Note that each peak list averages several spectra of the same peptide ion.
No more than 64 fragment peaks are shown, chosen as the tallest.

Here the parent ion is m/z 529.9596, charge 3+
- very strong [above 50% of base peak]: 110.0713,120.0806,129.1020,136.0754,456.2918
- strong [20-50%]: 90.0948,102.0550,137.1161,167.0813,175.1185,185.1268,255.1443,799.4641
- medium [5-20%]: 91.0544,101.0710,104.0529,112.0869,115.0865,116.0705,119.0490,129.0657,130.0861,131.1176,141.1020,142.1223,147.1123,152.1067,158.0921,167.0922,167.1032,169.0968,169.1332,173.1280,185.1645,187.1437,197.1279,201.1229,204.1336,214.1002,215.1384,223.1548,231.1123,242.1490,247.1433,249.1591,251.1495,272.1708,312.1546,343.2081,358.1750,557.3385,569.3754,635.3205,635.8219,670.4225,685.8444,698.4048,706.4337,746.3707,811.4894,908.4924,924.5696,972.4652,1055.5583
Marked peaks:
mz,ion
175.1185,y1
272.1708,y2
343.2081,y3
456.2918,y4
569.3754,y5
706.4337,y6
908.4924,y8
1055.5583,y9
158.0921,y1-17
255.1443,y2-17
141.1020,int. AP-28
169.0968,int. AP
185.1268,int. IA
223.1548,int. HI-28
242.1490,int. IQ
251.1495,int. HI
101.0710,imm Q
110.0713,imm H
112.0869,imm R-17
120.0806,imm F
136.0754,imm Y
Rank 1: KYIQFSDHIIAPR (99%)
PTMs: none
Calculated mass: 1586.8569 Da
Explained intensity: 49%
Cleavages seen: 8 of 12
From protein: Metal-binding protein ZinT (zinT, P76344)
Location: 160-172
Order not fixed by the main ion series: K1-Q4, S6-D7

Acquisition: Species: Escherichia coli. Fragmented by HCD.